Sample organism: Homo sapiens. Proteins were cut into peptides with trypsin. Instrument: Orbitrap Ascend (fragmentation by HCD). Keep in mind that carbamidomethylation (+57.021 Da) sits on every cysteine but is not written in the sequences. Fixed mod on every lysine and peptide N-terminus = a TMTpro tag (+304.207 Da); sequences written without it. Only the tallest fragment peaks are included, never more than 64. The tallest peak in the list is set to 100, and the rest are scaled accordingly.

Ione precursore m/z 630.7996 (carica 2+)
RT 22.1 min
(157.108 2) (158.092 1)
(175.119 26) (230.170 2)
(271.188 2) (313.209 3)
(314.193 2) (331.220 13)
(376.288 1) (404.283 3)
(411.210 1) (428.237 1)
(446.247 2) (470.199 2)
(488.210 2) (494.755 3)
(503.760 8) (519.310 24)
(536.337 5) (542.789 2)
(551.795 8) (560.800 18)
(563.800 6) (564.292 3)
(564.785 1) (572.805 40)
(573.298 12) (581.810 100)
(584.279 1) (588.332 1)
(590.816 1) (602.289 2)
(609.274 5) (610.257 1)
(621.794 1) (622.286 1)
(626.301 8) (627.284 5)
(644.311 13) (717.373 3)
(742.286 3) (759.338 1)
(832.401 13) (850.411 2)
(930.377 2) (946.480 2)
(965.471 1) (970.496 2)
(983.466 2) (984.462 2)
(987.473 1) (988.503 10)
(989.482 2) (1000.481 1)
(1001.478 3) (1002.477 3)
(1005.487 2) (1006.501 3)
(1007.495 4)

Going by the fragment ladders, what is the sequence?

The 2+ precursor ion, m/z 630.7996, has neutral mass 1259.585 Da.

From the C-terminus, the y series, with water plus one proton (19.018) as its origin:
y1 175.119: +156.101 = R
y2 331.220: +156.101 = R
y3 446.247: +115.027 = D
y(n) 742.286: +296.039 = an unassigned stretch
Delta mass, final y ion to intact peptide (MH+): 518.31 = a gap that fits D + V, after taking off the terminal +304.21 (order open)

Series: b; read from: N-terminus; start: a proton (1.007):
b1 404.283: +403.276 = V with the terminal +304.21
b2 519.310: +115.027 = D
b(n) 930.377: +411.067 = an unassigned stretch
From the last b ion to the whole peptide (MH+ - H2O): 312.20 = tentatively R + R

What the steps support is VD{296.039}DRR; they leave the rest open.

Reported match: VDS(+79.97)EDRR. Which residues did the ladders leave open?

The gap of 296.039 is S(+79.97)E, calculated 296.041.
The whole peptide comes to 1259.583 Da, against 1259.585 measured.

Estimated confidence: 0.99
Interpreted peaks: {"y1": 175.119, "y2": 331.220, "y3": 446.247, "y5": 742.286, "b1": 404.283, "b2": 519.310, "b5": 930.377, "y1-H2O": 157.108, "y1-NH3": 158.092, "y2-H2O": 313.209, "y2-NH3": 314.193, "y3-H2O": 428.237, "y5-H3PO4": 644.311, "y6-H3PO4": 759.338, "b3-H3PO4": 588.332, "b4-H3PO4": 717.373, "b5-H3PO4": 832.401, "b6-H3PO4": 988.503, "b6-H3PO4^2": 494.755, "a1": 376.288, "precursor-H3PO4^2": 581.810, "precursor-H2O^2": 621.794, "precursor-NH3^2": 622.286}